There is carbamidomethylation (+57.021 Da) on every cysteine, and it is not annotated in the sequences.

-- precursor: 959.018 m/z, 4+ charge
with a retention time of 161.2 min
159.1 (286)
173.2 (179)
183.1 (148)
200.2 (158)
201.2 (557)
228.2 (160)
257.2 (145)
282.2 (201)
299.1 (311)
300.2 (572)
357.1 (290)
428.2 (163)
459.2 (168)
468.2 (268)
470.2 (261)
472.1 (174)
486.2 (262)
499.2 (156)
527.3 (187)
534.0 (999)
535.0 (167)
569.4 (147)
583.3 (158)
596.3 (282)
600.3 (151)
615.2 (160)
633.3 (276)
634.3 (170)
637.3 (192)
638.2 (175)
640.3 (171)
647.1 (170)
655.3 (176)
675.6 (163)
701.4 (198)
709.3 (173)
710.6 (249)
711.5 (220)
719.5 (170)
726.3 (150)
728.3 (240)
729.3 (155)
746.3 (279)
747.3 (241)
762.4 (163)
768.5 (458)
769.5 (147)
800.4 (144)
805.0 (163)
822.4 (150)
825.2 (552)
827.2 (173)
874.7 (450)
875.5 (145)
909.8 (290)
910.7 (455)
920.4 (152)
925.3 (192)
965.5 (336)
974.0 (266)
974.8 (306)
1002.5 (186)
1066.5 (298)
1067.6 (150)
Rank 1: EAVWFLSNITAGNQQQVQAVIDAGLIPM(ox)IIHQLAK (confidence 99%)
Calculated monoisotopic mass: 3832.0346 Da
Share of listed intensity explained: 49%
Bonds covered: 15 of 34
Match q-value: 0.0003
From protein: Importin subunit alpha-4 (Kpna3, O35344)
Taxon: Mus musculus
Neutral mass: 3832.043 Da
Ion assignments:
159.1 (286) immonium W
173.2 (179) a2
183.1 (148) b2-H2O
200.2 (158) ?
201.2 (557) b2
228.2 (160) ?
257.2 (145) ?
282.2 (201) b3-H2O
299.1 (311) y5 2+
300.2 (572) b3
357.1 (290) ?
428.2 (163) ?
459.2 (168) y4
468.2 (268) b4-H2O
470.2 (261) ?
472.1 (174) ?
486.2 (262) b4
499.2 (156) ?
527.3 (187) ?
534.0 (999) y9 2+
535.0 (167) ?
569.4 (147) ?
583.3 (158) ?
596.3 (282) y5
600.3 (151) ?
615.2 (160) ?
633.3 (276) b5
634.3 (170) ?
637.3 (192) ?
638.2 (175) ?
640.3 (171) ?
647.1 (170) y11 2+
655.3 (176) ?
675.6 (163) y12 2+
701.4 (198) ?
709.3 (173) y6
710.6 (249) ?
711.5 (220) ?
719.5 (170) ?
726.3 (150) ?
728.3 (240) ?
729.3 (155) ?
746.3 (279) b6
747.3 (241) ?
762.4 (163) ?
768.5 (458) y14 2+ or y21 3+
769.5 (147) ?
800.4 (144) ?
805.0 (163) ?
822.4 (150) y7
825.2 (552) y15 2+
827.2 (173) ?
874.7 (450) y16 2+
875.5 (145) ?
909.8 (290) ?
910.7 (455) ?
920.4 (152) ?
925.3 (192) ?
965.5 (336) ?
974.0 (266) y18 2+
974.8 (306) ?
1002.5 (186) ?
1066.5 (298) y9
1067.6 (150) y9 isotope

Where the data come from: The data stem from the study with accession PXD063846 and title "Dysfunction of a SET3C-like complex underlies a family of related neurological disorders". The sample originates from Mus musculus. Proteolytic enzyme: trypsin. Fragmentation was carried out by HCD. Fragment m/z values are accurate only to about 0.5.